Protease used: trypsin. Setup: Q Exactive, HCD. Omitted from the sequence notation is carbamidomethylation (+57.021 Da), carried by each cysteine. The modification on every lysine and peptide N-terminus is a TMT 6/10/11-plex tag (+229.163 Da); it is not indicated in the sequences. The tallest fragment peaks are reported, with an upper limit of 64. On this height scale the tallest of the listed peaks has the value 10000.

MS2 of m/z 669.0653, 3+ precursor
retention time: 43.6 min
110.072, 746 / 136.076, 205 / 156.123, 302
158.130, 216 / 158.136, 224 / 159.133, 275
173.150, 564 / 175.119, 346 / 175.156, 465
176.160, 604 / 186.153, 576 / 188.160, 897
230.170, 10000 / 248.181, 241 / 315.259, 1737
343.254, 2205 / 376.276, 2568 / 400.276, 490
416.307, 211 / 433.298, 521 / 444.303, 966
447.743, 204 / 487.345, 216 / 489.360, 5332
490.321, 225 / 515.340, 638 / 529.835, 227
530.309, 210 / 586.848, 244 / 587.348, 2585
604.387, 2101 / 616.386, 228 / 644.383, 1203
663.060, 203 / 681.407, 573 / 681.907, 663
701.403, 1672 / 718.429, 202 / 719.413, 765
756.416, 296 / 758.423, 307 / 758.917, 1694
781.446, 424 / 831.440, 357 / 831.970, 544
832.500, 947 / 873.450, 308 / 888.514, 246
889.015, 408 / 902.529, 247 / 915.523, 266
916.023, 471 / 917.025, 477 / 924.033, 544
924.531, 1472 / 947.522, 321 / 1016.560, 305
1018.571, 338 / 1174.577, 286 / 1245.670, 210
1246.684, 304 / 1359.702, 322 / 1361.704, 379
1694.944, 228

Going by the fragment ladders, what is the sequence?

With m/z 669.0653 and charge 3+, the precursor has a neutral mass of 2004.174 Da.

y ladder as read from the C-terminus, with water plus a proton (19.018) as the base:
y1 376.276: +357.258 = K(+229.16)
y2 489.360: +113.084 = L/I
y3 604.387: +115.027 = D
y4 719.413: +115.026 = D
y5 832.500: +113.087 = L/I
y6 947.522: +115.022 = D
What is left from the last y ion to MH+: 1057.66 = a gap that this step does not resolve

The b series goes from the N-terminus, and its starting value is a proton (1.007):
b1 343.254: +342.247 = L/I with the terminal +229.16
b2 444.303: +101.049 = T
b3 515.340: +71.037 = A
b4 644.383: +129.043 = E
b5 701.403: +57.020 = G

Joining the ladders at b 701.403 and y 947.522: 357.26 = K(+229.16)

The peptide LTAEGKDIDDLK is the match, with a theoretical mass of 2004.171 Da. These steps cannot tell L from I.

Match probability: 99%
Matched peaks: cleaved tag at 230.170; a1 at 315.259; b1 at 343.254; y1 at 376.276; a2 at 416.307; b2 at 444.303; a3 at 487.345; y2 at 489.360; b3 at 515.340; b6^2+ at 529.835; b7^2+ at 587.348; y3 at 604.387; a4 at 616.386; b4 at 644.383; precursor-H2O^3+ at 663.060; y8^2+ at 681.407; y8^2+ iso1 at 681.907; b5 at 701.403; y4 at 719.413; b10^2+ at 758.917; y10^2+ at 781.446; y11^2+ at 831.970; y5 at 832.500; y6 at 947.522